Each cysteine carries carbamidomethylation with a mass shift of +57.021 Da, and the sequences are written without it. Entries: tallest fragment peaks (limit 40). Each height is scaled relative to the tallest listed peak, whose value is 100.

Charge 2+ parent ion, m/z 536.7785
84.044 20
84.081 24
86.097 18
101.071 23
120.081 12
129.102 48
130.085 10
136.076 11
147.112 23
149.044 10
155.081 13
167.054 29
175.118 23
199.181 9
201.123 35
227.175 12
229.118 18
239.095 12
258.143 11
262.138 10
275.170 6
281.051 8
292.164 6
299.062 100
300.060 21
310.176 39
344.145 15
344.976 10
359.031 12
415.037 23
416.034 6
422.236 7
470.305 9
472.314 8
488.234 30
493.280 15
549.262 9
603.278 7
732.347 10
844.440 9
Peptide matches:
1) VEDIKPEDK	99%
Mods: none
Elemental formula: C46H77N11O18
Error: -2.2 ppm
Cleavages seen: 5 of 8
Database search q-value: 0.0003
Source protein: Ribosome biogenesis protein MAK21 (MAK21, Q12176)
Matched peaks:
84.044: immonium E-H2O
84.081: immonium K-NH3
86.097: immonium L/I
129.102: y1-H2O
130.085: y1-NH3
147.112: y1
201.123: a2
229.118: b2
262.138: y2
344.145: b3
488.234: y4
844.440: y7

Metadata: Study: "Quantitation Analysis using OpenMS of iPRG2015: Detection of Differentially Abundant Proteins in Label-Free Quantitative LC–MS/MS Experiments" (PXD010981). The analysed material came from Saccharomyces cerevisiae. Benchmark study testing how statistical analysis affects the detection of differentially abundant proteins in label-free LC-MS/MS. Four samples with a constant yeast tryptic digest background were spiked with six proteins at different known amounts, and each sample was analysed in three acquisitions. This project holds the OpenMS analysis exported to mzTab. Experimental condition: strain: S288c (ATCC 204508); material: tryptic digest of whole cells with spiked-in protein digests; spike-in mixture: sample 1. Peptides were generated by digestion with trypsin. Precursors were fragmented using HCD; instrument: Q Exactive.